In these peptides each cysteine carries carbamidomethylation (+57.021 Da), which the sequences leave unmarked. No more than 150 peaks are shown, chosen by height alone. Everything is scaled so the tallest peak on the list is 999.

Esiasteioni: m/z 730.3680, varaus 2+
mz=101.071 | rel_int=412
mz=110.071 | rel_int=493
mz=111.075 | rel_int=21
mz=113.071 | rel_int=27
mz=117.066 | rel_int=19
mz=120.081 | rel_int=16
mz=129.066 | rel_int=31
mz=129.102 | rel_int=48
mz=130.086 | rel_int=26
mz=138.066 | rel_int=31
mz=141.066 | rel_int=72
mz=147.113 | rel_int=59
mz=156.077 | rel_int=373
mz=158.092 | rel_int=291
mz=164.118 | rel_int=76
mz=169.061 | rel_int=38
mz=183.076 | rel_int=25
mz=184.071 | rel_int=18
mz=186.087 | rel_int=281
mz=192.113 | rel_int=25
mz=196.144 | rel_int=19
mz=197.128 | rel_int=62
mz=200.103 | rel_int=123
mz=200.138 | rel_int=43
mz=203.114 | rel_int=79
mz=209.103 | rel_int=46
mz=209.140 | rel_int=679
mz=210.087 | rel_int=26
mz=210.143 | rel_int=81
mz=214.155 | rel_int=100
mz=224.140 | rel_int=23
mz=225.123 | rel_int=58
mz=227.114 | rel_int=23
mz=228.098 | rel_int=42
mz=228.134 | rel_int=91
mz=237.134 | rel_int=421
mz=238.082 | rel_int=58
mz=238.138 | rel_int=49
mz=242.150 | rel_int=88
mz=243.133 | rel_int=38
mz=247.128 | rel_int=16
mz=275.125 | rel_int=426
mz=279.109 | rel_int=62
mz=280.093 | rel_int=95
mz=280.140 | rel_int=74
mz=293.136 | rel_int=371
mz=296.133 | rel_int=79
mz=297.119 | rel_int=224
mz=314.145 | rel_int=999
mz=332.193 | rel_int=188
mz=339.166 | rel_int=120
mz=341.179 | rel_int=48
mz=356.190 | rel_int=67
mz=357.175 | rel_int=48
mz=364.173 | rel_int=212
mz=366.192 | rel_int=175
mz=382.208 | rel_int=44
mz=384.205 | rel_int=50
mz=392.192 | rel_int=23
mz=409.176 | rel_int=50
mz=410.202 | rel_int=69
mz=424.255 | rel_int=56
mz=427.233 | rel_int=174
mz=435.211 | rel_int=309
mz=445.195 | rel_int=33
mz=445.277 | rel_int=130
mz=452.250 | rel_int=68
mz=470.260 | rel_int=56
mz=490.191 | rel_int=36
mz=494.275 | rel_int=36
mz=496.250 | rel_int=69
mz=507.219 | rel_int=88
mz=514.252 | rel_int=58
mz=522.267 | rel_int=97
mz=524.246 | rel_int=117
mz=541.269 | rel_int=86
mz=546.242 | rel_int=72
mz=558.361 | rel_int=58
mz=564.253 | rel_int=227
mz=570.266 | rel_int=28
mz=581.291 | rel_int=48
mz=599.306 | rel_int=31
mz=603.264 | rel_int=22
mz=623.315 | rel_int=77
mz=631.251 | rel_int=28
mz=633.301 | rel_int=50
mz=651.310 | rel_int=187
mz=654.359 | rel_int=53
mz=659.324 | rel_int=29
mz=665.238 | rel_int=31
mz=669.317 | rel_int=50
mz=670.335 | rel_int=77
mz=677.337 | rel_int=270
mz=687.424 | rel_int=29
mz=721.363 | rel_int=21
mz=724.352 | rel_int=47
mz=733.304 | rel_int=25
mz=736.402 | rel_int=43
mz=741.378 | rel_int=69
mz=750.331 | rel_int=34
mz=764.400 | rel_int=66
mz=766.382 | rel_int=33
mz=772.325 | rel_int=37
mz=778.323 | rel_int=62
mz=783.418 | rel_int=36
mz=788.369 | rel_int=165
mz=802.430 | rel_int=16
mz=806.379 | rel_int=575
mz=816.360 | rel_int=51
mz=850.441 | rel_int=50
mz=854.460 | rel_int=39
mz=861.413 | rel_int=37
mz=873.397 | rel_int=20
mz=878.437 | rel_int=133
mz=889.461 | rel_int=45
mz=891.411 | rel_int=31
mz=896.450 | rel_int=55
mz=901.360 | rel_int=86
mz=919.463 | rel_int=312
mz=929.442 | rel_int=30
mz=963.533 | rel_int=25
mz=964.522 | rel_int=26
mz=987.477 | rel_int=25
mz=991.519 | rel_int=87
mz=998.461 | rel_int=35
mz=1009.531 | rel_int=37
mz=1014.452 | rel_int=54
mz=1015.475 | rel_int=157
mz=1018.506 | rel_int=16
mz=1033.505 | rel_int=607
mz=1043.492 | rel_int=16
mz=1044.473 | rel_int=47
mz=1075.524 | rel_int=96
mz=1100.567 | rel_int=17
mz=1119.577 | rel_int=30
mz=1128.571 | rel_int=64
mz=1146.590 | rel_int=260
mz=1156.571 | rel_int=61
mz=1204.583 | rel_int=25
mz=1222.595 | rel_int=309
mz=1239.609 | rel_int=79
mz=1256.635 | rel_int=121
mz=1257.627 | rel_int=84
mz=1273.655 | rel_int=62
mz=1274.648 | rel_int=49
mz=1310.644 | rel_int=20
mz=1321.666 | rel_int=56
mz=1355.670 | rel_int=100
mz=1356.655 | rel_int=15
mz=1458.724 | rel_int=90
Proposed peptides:
1) NAQLNIELEAAHH (0.99)
Modified residues: none
Chemical formula: C62H98N20O21
Precursor error: -0.1 ppm
Observed mass: 1458.721 Da
Order taken from the database: N1-A2
Annotation:
m/z 156.077: y1
m/z 293.136: y2
m/z 364.173: y3
m/z 435.211: y4
m/z 564.253: y5
m/z 677.337: y6
m/z 806.379: y7
m/z 919.463: y8
m/z 1033.505: y9
m/z 1146.590: y10
m/z 186.087: b2
m/z 314.145: b3
m/z 427.233: b4
m/z 541.269: b5
m/z 654.359: b6
m/z 138.066: y1-H2O
m/z 275.125: y2-H2O
m/z 546.242: y5-H2O
m/z 659.324: y6-H2O
m/z 788.369: y7-H2O
m/z 1128.571: y10-H2O
m/z 1256.635: y11-H2O
m/z 169.061: b2-NH3
m/z 296.133: b3-H2O
m/z 297.119: b3-NH3
m/z 410.202: b4-NH3
m/z 524.246: b5-NH3
m/z 158.092: a2
m/z 721.363: precursor-H2O²⁺
m/z 200.103: internal AQ
m/z 200.138: internal LN-CO
m/z 209.103: internal AH
m/z 214.155: internal QL-CO
m/z 225.123: internal IE-H2O
m/z 228.134: internal LN
m/z 242.150: internal QL
m/z 243.133: internal IE
m/z 280.140: internal AAH
m/z 339.166: internal NIE-H2O
m/z 356.190: internal QLN
m/z 357.175: internal NIE
m/z 470.260: internal LNIE
m/z 101.071: Imm-Q
m/z 110.071: Imm-H
m/z 111.075: Imm-H+i

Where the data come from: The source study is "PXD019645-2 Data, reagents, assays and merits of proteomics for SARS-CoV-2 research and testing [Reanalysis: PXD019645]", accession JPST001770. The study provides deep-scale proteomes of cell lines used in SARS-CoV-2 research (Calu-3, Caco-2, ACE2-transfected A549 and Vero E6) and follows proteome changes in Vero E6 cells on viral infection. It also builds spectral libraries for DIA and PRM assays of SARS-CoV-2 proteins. The proteins had been digested by trypsin. The instrument used was Orbitrap Fusion Lumos.